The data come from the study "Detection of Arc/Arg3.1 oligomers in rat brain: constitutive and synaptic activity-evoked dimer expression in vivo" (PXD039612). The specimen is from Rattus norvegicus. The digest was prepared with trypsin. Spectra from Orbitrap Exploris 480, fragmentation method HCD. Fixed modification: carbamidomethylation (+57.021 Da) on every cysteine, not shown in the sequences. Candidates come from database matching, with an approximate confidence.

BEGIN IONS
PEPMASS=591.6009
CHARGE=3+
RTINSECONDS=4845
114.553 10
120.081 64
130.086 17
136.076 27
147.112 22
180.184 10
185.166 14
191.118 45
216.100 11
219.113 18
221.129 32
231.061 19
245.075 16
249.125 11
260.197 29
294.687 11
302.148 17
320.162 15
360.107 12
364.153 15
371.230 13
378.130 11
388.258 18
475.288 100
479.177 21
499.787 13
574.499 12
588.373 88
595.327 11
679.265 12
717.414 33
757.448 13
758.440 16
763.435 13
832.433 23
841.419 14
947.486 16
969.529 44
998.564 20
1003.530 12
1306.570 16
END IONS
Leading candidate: AFTFDDEDDELSQLK [secure]
Mods: none | Molecular formula: C77H113N17O31 | Share of listed intensity explained: 74% | Bond coverage: 10 of 14 | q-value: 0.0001 | Taxon: Rattus norvegicus | Precursor neutral mass: 1771.781 Da
Labelled peaks:
120.081: imm F
130.086: y1-NH3
147.112: y1
191.118: a2
216.100: int SQ
219.113: b2
221.129: int FT-CO
231.061: int DD
245.075: int DE
249.125: int FT
260.197: y2
294.687: y5++
302.148: b3-H2O
320.162: b3
360.107: int DDE
364.153: int TFD
371.230: y3-NH3
378.130: int FDD
388.258: y3
475.288: y4
479.177: int TFDD
588.373: y5
679.265: b6-H2O
717.414: y6
832.433: y7
1306.570: y11